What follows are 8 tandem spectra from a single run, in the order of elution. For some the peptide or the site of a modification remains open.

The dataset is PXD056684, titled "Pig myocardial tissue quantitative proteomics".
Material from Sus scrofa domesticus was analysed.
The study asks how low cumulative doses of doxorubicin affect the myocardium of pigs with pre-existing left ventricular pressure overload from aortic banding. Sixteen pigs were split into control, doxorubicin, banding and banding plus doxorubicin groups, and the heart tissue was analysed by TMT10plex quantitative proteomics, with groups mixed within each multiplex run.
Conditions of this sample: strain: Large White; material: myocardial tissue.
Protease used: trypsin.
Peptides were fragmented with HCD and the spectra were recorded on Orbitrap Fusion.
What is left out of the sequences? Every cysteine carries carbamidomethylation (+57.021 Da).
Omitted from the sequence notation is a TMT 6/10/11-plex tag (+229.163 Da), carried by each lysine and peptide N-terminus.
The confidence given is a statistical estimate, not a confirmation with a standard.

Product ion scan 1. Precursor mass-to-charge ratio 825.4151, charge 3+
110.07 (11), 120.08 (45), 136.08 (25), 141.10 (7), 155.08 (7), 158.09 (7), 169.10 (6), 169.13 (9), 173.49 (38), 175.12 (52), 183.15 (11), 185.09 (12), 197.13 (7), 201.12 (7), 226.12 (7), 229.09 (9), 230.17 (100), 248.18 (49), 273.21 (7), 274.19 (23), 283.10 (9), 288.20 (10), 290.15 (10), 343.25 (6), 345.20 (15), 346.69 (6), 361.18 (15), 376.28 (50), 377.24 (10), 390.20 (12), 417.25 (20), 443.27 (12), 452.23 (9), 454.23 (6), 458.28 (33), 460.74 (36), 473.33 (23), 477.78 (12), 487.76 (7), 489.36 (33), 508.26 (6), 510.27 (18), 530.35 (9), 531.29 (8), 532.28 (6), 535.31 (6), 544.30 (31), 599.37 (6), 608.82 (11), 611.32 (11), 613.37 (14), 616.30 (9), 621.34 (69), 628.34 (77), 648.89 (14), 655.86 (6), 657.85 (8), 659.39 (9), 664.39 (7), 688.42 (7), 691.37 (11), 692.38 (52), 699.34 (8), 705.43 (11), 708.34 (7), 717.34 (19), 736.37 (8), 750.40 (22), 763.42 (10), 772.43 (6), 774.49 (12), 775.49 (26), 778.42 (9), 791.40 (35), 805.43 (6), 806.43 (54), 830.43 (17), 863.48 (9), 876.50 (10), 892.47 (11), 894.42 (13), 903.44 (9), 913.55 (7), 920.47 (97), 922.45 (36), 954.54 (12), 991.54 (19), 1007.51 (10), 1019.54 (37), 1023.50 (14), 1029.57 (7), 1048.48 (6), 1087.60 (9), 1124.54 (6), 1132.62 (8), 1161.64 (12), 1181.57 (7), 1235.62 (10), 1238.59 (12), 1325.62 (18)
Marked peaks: y1 = 175.12, y2 = 290.15, y3 = 361.18, y5 = 531.29, y6 = 628.34, y7 = 791.40, b1 = 345.20, b2 = 458.28, b3 = 621.34, b4 = 692.38, b5 = 806.43, b6 = 920.47, b7 = 1019.54, b8 = 1132.62, y1-NH3 = 158.09, y6-NH3 = 611.32, b6-NH3 = 903.44, a4 = 664.39, a6 = 892.47, a7 = 991.54, int. PGIAD = 454.23, imm(Y) = 136.08, cleaved tag = 230.17
Match: DLYANNVLSGGTTM(ox)YPGIADR isolated at M+1 (confidence 0.90)

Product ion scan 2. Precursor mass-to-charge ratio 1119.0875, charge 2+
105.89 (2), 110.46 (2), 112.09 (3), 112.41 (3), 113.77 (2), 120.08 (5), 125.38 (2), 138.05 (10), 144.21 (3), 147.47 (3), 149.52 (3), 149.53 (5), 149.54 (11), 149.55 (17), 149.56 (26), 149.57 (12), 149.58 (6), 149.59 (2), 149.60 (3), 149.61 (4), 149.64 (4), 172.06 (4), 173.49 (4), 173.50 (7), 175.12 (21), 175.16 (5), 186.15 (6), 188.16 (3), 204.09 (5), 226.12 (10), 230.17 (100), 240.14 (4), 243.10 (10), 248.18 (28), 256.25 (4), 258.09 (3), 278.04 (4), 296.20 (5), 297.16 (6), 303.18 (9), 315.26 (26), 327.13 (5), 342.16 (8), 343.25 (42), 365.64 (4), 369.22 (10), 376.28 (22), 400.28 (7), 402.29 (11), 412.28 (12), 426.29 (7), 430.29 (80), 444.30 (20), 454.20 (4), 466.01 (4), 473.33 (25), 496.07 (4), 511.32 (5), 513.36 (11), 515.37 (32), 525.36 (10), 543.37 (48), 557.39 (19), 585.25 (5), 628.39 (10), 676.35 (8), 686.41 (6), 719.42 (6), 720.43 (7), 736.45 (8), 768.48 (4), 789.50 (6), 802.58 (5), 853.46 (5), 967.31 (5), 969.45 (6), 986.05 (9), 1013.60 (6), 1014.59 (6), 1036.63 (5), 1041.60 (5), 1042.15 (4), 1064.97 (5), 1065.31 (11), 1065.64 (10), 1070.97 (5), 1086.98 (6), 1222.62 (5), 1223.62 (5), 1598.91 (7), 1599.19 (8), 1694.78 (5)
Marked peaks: y1 = 175.12, y2 = 303.18, y5 = 676.35, b1 = 343.25, b2 = 430.29, b3 = 543.37, b5 = 768.48, b2-H2O = 412.28, b3-H2O = 525.36, a1 = 315.26, a2 = 402.29, a3 = 515.37, int. PQA = 297.16, imm(R-NH3) = 112.09, cleaved tag = 230.17
Match: LSIPQATVTEYEIMEQR (confidence 0.90)

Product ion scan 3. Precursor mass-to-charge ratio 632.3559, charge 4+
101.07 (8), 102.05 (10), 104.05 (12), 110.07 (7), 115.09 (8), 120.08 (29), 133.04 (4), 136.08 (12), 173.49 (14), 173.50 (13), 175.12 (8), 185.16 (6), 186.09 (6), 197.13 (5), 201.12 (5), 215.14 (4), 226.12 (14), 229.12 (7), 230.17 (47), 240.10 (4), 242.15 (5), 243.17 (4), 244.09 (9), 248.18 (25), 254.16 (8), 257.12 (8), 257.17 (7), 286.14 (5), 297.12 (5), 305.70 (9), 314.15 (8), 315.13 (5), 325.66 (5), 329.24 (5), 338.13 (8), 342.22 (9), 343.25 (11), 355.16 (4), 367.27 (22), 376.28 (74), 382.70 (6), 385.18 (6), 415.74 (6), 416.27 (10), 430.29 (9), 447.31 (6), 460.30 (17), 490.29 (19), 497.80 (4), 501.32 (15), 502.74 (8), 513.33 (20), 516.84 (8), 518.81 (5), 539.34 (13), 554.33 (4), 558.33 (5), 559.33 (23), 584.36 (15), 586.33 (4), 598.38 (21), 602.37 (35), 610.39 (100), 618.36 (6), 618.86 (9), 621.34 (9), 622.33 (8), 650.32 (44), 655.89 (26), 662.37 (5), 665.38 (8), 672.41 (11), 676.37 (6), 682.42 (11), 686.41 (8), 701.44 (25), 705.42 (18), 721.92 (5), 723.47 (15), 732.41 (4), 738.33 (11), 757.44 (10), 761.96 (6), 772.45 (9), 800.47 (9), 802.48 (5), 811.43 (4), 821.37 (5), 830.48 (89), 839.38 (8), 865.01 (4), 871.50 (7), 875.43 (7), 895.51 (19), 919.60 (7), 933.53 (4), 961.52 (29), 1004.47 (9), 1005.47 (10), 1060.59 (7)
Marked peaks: y1 = 376.28, y2²⁺ = 367.27, y4 = 919.60, y4²⁺ = 460.30, y5²⁺ = 516.84, y6²⁺ = 598.38, y7²⁺ = 655.89, y8²⁺ = 705.42, y9²⁺ = 761.96, b1 = 343.25, b2 = 490.29, b3 = 650.32, b5 = 875.43, b6 = 1004.47, y3-NH3²⁺ = 416.27, b5-CH4SO = 811.43, a3 = 622.33, int. PQE = 355.16, imm(Q) = 101.07, imm(E) = 102.05, imm(M) = 104.05, imm(C(cam)) = 133.04, imm(Y) = 136.08, cleaved tag = 230.17, b6+i = 1005.47
Match: LM(ox)CPQEIVDYIADKK (confidence 0.99)

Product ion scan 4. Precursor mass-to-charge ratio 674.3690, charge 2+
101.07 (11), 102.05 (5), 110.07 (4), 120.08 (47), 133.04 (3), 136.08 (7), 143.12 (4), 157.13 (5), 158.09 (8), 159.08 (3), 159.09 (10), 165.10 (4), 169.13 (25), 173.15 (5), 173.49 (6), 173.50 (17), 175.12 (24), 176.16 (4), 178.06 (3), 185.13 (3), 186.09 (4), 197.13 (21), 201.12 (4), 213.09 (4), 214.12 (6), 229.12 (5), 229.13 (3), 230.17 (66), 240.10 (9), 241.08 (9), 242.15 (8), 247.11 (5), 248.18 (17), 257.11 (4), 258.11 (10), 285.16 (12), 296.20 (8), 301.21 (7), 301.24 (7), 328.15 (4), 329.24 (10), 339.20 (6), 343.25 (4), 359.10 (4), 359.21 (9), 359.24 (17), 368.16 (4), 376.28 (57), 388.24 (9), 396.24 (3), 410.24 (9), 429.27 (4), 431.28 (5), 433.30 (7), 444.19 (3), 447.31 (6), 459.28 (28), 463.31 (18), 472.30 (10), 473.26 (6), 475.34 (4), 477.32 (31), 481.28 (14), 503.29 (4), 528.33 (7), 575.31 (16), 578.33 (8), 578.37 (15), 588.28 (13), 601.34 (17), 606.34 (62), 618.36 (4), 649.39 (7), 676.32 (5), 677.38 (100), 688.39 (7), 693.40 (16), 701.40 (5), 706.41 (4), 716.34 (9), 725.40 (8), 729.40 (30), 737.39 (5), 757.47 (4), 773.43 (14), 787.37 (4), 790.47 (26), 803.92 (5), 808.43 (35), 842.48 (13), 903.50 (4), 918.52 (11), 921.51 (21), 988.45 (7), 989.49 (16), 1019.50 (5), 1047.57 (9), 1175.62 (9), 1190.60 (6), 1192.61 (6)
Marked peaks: y1 = 175.12, y3 = 359.24, y6 = 773.43, y8 = 1019.50, b1 = 329.24, b3 = 575.31, b4 = 688.39, b6 = 989.49, y1-NH3 = 158.09, y2-NH3 = 229.13, a1 = 301.24, imm(W) = 159.09, cleaved tag = 230.17
Match: VMDLWDLAR (confidence 0.90)

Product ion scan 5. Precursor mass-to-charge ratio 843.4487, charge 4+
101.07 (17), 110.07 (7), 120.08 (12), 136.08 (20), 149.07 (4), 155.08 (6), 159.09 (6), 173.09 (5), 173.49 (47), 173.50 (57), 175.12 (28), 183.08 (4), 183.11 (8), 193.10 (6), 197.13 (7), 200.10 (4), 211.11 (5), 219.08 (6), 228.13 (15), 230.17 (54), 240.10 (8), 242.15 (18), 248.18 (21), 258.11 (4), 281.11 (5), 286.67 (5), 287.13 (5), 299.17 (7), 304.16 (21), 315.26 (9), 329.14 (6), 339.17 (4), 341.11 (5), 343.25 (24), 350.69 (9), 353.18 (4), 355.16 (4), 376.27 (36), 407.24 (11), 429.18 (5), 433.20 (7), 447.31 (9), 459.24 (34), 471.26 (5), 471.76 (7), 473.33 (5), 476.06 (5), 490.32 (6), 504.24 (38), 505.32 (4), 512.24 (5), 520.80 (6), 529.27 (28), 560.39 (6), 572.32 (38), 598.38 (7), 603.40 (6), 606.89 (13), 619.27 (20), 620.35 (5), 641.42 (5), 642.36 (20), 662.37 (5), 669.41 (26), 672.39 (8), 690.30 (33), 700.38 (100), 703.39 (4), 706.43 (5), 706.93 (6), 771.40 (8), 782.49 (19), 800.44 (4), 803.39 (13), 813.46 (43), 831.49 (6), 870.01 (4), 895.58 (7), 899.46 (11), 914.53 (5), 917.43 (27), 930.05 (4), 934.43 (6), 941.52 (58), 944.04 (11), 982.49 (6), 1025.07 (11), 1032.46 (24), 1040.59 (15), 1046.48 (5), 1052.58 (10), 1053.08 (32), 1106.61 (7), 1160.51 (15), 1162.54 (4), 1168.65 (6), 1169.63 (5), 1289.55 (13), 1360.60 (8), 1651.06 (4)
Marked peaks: y1 = 175.12, y2 = 304.16, y4 = 529.27, y5 = 642.36, y6 = 771.40, y7 = 899.46, y8 = 1046.48, b1 = 343.25, b4 = 598.38, b5 = 669.41, b6 = 782.49, b7 = 895.58, b13²⁺ = 870.01, b15²⁺ = 1025.07, b16²⁺ = 1106.61, y2-NH3 = 287.13, y4-NH3 = 512.24, y8-CH4SO = 982.49, a1 = 315.26, a5 = 641.42, int. PQE = 355.16, imm(Q) = 101.07, imm(F) = 120.08, imm(Y) = 136.08, cleaved tag = 230.17
Match: LPASALLGEENKGFYYLM(ox)QELPQER (confidence 0.99)
Likely interfering peptide: NDLQLQVQAEQDNLADAEER (3+, m/z 843.42): y3 = 433.20, b2 = 459.24, y4 = 504.24, b3 = 572.32, y5 = 619.27, y6 = 690.30, b4 = 700.38, y7 = 803.39, b5 = 813.46, y8 = 917.43, b6 = 941.52, y9 = 1032.46, b7 = 1040.59, y10 = 1160.51, b8 = 1168.65, y11 = 1289.55, y12 = 1360.60

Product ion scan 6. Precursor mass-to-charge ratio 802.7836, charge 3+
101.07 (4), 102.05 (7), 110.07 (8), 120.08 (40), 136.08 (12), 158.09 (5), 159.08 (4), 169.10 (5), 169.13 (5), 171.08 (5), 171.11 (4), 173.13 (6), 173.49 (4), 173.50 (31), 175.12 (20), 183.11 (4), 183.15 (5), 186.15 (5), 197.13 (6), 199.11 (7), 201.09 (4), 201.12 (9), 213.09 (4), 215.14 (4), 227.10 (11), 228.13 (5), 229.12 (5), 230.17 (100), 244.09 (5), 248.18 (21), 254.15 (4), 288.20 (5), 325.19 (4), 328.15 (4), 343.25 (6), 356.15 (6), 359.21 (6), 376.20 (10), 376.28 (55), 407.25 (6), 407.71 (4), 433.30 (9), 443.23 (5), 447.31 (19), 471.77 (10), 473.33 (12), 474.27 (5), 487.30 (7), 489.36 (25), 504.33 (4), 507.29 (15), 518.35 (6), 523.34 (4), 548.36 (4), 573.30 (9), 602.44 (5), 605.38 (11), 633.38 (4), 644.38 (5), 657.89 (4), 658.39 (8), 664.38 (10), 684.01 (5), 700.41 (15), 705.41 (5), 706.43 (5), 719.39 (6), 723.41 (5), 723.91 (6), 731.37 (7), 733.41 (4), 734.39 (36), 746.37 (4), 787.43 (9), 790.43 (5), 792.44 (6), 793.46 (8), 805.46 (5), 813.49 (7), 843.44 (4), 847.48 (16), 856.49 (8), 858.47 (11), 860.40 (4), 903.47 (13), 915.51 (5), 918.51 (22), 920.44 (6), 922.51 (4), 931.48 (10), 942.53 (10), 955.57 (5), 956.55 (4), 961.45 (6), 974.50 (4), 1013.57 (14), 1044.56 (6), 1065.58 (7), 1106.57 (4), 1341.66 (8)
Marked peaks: y1 = 376.28, y2 = 447.31, y3 = 548.36, y4 = 605.38, y5 = 706.43, y6 = 793.46, y7 = 922.51, b4 = 700.41, b5 = 813.49, b6 = 942.53, b7 = 1013.57, y13-H2O²⁺ = 723.91, imm(E) = 102.05, cleaved tag = 230.17
Match: DLLELEALSTAVESTGTAK (confidence 0.99)
Likely interfering peptide: EIFDIAFPEEQAEALAVER (3+, m/z 802.75): y1 = 175.12, y4 = 474.27, y6 = 658.39, b4 = 734.39, y7 = 787.43, b5 = 847.48, y8 = 858.47, b6 = 918.51, b7 = 1065.58, y12 = 1341.66

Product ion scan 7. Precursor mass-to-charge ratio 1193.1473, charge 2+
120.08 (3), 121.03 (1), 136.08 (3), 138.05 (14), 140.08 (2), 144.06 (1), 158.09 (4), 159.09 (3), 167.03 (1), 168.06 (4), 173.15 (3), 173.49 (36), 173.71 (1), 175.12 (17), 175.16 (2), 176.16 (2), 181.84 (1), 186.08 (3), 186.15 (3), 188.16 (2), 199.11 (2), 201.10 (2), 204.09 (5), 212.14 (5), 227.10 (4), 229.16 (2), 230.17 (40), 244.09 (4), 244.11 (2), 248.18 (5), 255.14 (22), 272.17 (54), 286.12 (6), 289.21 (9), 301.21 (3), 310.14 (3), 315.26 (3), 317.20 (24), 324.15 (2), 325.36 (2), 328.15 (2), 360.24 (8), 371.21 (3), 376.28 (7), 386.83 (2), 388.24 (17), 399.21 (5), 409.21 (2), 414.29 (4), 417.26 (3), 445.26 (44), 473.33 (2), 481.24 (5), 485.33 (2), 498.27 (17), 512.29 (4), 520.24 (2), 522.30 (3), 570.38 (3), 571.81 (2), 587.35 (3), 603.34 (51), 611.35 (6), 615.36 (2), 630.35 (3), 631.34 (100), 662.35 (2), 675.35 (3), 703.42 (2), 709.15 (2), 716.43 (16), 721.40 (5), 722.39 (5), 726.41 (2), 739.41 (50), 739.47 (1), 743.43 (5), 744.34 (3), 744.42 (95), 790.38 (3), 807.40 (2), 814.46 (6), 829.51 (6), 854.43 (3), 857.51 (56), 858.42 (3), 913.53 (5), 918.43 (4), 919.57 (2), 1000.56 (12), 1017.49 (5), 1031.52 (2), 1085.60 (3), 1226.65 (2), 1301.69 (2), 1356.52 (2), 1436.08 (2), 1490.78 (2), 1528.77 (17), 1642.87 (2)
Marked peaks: y1 = 175.12, y2 = 272.17, y4 = 498.27, y5 = 611.35, y6 = 739.41, y7 = 854.43, y8 = 1017.49, y13 = 1528.77, b1 = 317.20, b2 = 388.24, b3 = 445.26, b4 = 631.34, b5 = 744.42, b6 = 857.51, b8 = 1085.60, y1-NH3 = 158.09, y2-NH3 = 255.14, y4-NH3 = 481.24, y6-H2O = 721.40, y6-NH3 = 722.39, y10-NH3 = 1226.65, b5-H2O = 726.41, a1 = 289.21, a2 = 360.24, a3 = 417.26, a4 = 603.34, a5 = 716.43, a6 = 829.51, int. PE-CO = 199.11, int. PE = 227.10, int. DQ = 244.09, int. GW = 244.11, int. PMG = 286.12, int. PEP = 324.15, int. IPMG = 399.21, int. PMGLL = 512.29, int. LYDQ = 520.24, int. PMGLLY = 675.35, imm(Y) = 136.08, imm(W) = 159.09, cleaved tag = 230.17
Match: SAGWIIPMGLLYDQLPEPR (confidence 0.99)

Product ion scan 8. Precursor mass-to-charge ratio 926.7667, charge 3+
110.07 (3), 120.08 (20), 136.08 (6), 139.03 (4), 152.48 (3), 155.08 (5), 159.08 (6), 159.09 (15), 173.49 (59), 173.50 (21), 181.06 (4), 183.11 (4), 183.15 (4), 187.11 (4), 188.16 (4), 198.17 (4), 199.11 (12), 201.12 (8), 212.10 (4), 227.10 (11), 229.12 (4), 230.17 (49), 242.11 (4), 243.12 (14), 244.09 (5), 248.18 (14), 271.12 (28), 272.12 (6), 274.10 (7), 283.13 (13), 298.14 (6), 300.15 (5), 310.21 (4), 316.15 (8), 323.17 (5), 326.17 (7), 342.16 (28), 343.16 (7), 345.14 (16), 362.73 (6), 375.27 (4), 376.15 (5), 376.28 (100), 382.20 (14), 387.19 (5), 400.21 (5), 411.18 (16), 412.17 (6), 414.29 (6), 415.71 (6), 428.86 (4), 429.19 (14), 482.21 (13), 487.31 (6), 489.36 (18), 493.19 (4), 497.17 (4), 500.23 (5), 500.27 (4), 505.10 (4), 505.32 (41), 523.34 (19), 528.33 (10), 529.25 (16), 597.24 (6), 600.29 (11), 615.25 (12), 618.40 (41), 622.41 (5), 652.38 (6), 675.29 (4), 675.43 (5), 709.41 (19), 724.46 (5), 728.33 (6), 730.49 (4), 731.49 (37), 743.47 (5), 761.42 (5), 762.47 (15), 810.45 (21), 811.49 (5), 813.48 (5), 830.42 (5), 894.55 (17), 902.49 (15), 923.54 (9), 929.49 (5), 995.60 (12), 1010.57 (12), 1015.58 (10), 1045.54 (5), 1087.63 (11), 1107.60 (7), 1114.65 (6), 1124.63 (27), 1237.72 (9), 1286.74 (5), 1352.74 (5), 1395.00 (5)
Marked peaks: b6 = 830.42, b7 = 929.49, y2-H2O = 187.11, imm(F) = 120.08, imm(Y) = 136.08, cleaved tag = 230.17
Match: DTAQQGVVNFPYDDFIQCVM(ox)SV (confidence 0.60) / anything else (confidence 0.40)